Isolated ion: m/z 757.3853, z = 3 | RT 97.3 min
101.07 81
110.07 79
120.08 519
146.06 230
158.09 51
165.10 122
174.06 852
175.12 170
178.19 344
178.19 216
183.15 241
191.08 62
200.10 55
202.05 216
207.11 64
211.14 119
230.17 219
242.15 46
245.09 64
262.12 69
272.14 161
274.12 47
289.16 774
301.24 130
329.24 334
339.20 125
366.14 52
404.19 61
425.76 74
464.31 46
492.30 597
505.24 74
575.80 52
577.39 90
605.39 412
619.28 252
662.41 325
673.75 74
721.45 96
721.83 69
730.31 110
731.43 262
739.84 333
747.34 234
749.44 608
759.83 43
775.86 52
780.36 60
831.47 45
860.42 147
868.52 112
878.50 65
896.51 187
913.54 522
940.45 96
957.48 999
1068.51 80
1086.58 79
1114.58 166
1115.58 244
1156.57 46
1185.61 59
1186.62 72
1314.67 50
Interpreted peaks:
175.12	y1 +R
289.16	y2 +N
404.19	y3 +D
505.24	y4 +T
619.28	y5 +N
747.34	y6 +Q
860.42	y7 +L
957.48	y8 +P
1156.57	y10 +AQ
329.24	b1 +[TMT6plex]-V
492.30	b2 +Y
605.39	b3 +I
662.41	b4 +G
749.44	b5 +S
896.51	b6 +F
1114.58	b7 +W[Dioxidation]
1185.61	b8 +A
158.09	y1-NH3
272.14	y2-NH3
730.31	y6-NH3
940.45	y8-NH3
1068.51	y9-NH3
731.43	b5-H2O
878.50	b6-H2O
301.24	a1
464.31	a2
577.39	a3
721.45	a5
868.52	a6
1086.58	a7
183.15	int PL-CO
200.10	int AQ
211.14	int PL
242.15	int LQ
339.20	int QPL
366.14	int FW[Dioxidation]
101.07	imm. Q
120.08	imm. F
230.17	whole tag
1186.62	b8 isotope
Ranking:
1) [TMT6plex]-VYIGSFW[Dioxidation]AQPLQNTDNR | 90%
Modified residues: a TMT 6/10/11-plex tag on the N-terminus and dioxidation on W7
Precursor error: +0.5 ppm
Matched intensity: 68%
Protein match: EH domain-containing protein 4 (EHD4, Q9H223)
Organism: Homo sapiens
Order taken from the database: none

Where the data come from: This one is from Homo sapiens. Protein cleavage by trypsin. Precursors were fragmented using HCD; instrument: Q Exactive.